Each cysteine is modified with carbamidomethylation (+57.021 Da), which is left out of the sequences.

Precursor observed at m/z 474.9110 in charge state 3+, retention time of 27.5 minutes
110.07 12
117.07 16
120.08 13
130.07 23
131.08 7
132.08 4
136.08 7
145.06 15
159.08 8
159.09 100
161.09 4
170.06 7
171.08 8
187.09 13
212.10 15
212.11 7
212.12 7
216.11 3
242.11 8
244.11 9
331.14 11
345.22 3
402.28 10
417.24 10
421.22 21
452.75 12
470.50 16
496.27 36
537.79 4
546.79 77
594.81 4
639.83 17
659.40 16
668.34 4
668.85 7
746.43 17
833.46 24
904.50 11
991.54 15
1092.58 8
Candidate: SGWTSASSWAVRK (very high)
Chemical formula: C63H95N19O19 | Calculated mass: 1421.7052 Da | Precursor error: +4.2 ppm | Intensity explained: 71% | Backbone bonds with an ion: 9 of 12 | Protein's organism: Homo sapiens | Precursor neutral mass: 1421.711 Da | Order not shown by the fragments: W9-A10, V11-K13
Annotated peaks:
imm. W	159.09
y10++	546.79
y9++	496.27
y7+	833.46
y11++	639.83
y6+	746.43
a2+	117.07
y5+	659.40
y9+	991.54
b2+	145.06
y8++	452.75
y8+	904.50
b3+	331.14
y3+	402.28
y7++	417.24
GW internal	244.11
y10+	1092.58
SA internal	159.08
SA-CO internal	131.08
y12++	668.34
y10-H2O++	537.79
GW-CO internal	216.11

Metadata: Sample source (organism): Homo sapiens. Sample details: strain: U2OS; material: cells; method: Q Exactive HF; fraction: F6. Digest: trypsin. Fragmentation used: HCD.